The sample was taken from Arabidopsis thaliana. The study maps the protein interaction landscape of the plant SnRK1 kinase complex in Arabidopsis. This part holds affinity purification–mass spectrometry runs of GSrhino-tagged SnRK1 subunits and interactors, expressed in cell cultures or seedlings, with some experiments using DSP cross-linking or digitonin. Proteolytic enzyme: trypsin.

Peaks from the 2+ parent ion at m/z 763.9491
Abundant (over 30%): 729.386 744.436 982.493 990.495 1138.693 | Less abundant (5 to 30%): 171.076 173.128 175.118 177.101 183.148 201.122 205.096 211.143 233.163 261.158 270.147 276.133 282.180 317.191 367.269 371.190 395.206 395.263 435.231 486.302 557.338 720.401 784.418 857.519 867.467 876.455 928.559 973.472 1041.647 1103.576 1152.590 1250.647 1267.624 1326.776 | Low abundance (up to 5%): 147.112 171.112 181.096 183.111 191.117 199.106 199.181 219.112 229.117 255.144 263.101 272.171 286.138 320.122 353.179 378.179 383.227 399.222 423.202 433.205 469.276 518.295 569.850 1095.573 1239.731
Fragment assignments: y1 = 175.118; y2 = 272.171; y3 = 435.231; y6 = 744.436; y7 = 857.519; y8 = 928.559; y9 = 1041.647; y10 = 1138.693; y10(2+) = 569.850; y11 = 1239.731; y12 = 1326.776; b2 = 201.122; y2-17 = 255.144; b2-18 = 183.111; b3-18 = 270.147; b4-18 = 371.190; a2 = 173.128; internal TP-28 = 171.112; internal TP-18 = 181.096; internal PL-28 = 183.148; internal TP = 199.106; internal PL = 211.143; internal PLA = 282.180; internal STP = 286.138; internal TPLA = 383.227; internal PLAI = 395.263; internal LSTP = 399.222
Candidate: SLSTPLAIPLVYPR (confidence 99%)
Modified residues: none | Elemental formula: C72H119N17O19 | Calculated mass: 1525.8868 Da | Precursor error: -2.1 ppm | Bonds covered: 10 of 13 | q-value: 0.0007 | Neutral mass: 1525.884 Da | Termini: one end was not made by the enzyme